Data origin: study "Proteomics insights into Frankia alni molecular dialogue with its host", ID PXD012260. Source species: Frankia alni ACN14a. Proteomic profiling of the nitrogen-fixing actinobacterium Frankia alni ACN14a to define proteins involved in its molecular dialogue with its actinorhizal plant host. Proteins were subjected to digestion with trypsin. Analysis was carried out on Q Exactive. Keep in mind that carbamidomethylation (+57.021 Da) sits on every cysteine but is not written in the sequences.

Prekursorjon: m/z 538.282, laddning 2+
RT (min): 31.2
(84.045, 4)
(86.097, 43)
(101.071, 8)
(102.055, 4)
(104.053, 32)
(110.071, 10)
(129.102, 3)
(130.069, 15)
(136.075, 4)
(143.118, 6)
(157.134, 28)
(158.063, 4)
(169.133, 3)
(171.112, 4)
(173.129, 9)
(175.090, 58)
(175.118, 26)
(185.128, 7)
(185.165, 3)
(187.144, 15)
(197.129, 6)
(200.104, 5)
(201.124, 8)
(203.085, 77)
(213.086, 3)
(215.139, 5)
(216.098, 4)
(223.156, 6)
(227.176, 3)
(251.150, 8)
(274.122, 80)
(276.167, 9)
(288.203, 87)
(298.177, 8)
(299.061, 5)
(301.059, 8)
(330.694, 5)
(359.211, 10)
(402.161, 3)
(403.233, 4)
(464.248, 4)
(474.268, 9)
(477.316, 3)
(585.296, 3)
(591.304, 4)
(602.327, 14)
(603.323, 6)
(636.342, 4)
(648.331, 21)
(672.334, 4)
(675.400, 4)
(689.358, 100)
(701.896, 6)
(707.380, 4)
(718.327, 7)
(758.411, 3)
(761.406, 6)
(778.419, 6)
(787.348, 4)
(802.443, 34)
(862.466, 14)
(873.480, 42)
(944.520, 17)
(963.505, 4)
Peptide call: MAAISQADIR [0.99]
PTMs: none
Formula: C44H78N14O15S
Share of listed intensity explained: 74%
From protein: Transketolase (TK) (tktB, Q0RP63)
Residues: 360-369
Stretches of unproven order: none
Peaks accounted for: y6 (689.358), y2 (288.203), b3 (274.122), b2 (203.085), a2 (175.090), imm L/I (86.097), y8 (873.480), y7 (802.443), imm M (104.053), internal-AI-28 (157.134), y1 (175.118), y9 (944.520), y5 (602.327), internal-IS-28 (173.129), y4 (474.268), imm Q (101.071), internal-IS (201.124), internal-AI (185.128), internal-QA (200.104), internal-SQ (216.098), y9-17^2 (464.248), imm Q-17 (84.045), y3 (403.233), y6-17 (672.334), internal-SQAD (402.161), y5-17 (585.296)